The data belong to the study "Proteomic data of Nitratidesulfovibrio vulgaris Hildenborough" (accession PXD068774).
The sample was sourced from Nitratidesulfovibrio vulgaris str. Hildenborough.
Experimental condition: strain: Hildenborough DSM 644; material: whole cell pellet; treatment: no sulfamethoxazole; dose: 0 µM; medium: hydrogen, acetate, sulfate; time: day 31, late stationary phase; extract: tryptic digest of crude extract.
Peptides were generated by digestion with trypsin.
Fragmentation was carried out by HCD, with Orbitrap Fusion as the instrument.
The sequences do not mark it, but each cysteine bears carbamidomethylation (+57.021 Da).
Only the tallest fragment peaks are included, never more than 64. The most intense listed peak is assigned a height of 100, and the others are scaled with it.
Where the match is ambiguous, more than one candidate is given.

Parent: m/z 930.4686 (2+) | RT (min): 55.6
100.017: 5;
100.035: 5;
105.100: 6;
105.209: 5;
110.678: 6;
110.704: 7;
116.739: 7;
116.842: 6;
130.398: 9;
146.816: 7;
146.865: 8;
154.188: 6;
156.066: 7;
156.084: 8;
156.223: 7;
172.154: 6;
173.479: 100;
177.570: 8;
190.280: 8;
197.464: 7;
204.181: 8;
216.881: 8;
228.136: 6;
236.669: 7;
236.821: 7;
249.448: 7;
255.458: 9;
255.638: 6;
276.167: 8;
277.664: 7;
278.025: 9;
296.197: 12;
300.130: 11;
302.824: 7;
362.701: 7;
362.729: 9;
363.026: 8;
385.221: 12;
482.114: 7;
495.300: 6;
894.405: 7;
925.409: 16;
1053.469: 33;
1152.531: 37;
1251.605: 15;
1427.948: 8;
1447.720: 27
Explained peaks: 276.167 = y2, 925.409 = y8, 1053.469 = y9, 1152.531 = y10, 1251.605 = y11, 1447.720 = y13, 228.136 = b3, 296.197 = internal-PVV, 300.130 = internal-GGAN
Leading candidate: IGGANPVVVQSMTNTDTR
Reliability: 0.90
Precursor mass error: +1.0 ppm; Intensity explained: 31%; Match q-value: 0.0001